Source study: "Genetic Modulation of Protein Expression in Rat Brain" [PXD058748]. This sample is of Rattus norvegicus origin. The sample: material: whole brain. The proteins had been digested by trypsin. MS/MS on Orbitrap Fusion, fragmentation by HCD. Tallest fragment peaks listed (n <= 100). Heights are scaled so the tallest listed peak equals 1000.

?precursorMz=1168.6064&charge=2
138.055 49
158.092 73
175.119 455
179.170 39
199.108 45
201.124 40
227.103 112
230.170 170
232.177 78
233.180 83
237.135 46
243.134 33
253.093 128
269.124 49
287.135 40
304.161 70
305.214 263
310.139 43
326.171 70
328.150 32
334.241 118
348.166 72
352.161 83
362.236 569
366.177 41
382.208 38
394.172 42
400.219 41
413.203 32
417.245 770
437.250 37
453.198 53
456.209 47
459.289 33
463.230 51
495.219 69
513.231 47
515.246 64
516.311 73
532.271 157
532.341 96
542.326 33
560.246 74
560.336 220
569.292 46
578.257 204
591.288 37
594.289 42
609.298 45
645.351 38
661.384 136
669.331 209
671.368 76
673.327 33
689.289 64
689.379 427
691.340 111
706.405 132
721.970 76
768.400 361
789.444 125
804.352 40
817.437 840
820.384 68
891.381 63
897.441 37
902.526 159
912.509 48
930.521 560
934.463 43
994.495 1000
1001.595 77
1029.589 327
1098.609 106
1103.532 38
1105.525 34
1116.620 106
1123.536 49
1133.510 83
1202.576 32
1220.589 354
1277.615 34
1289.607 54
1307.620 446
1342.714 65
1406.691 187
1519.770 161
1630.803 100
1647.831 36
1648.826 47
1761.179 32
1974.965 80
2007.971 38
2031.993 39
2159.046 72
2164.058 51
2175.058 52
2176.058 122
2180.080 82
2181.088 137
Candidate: [+304.2071]-GPTEQLVSPEPEVHDIER (99%)
Mods: a TMTpro tag on the N-terminus
Monoisotopic mass: 2335.1980 Da
Matched intensity: 82%
Cleavages seen: 17 of 17
Taxon: Rattus norvegicus
Marked peaks:
* 175.119 = y1+
* 304.161 = y2+
* 417.245 = y3+
* 532.271 = y4+
* 669.331 = y5+
* 768.400 = y6+
* 897.441 = y7+
* 994.495 = y8+
* 1123.536 = y9+
* 1220.589 = y10+
* 1307.620 = y11+
* 1406.691 = y12+
* 1519.770 = y13+
* 1647.831 = y14+
* 1974.965 = y17+
* 362.236 = b1+
* 459.289 = b2+
* 560.336 = b3+
* 689.379 = b4+
* 817.437 = b5+
* 930.521 = b6+
* 1029.589 = b7+
* 1116.620 = b8+
* 1342.714 = b10+
* 158.092 = y1-NH3+
* 287.135 = y2-NH3+
* 400.219 = y3-NH3+
* 515.246 = y4-NH3+
* 1105.525 = y9-H2O+
* 1202.576 = y10-H2O+
* 1289.607 = y11-H2O+
* 1630.803 = y14-NH3+
* 542.326 = b3-H2O+
* 671.368 = b4-H2O+
* 912.509 = b6-H2O+
* 1098.609 = b8-H2O+
* 334.241 = a1+
* 532.341 = a3+
* 661.384 = a4+
* 789.444 = a5+
* 902.526 = a6+
* 1001.595 = a7+
* 199.108 = PT internal
* 227.103 = PE internal
* 237.135 = VH internal
* 243.134 = IE internal
* 253.093 = HD internal
* 310.139 = PTE-H2O internal
* 326.171 = PEV internal
* 328.150 = PTE internal
* 348.166 = EVH-H2O internal
* 352.161 = VHD internal
* 366.177 = EVH internal
* 413.203 = VSPE internal
* 453.198 = PEPE internal
* 456.209 = PTEQ internal
* 463.230 = PEVH internal
* 495.219 = HDIE internal
* 569.292 = PTEQL internal
* 578.257 = PEVHD internal
* 691.340 = PEVHDI internal
* 305.214 = cleaved tag
* 1648.826 = y14+ iso1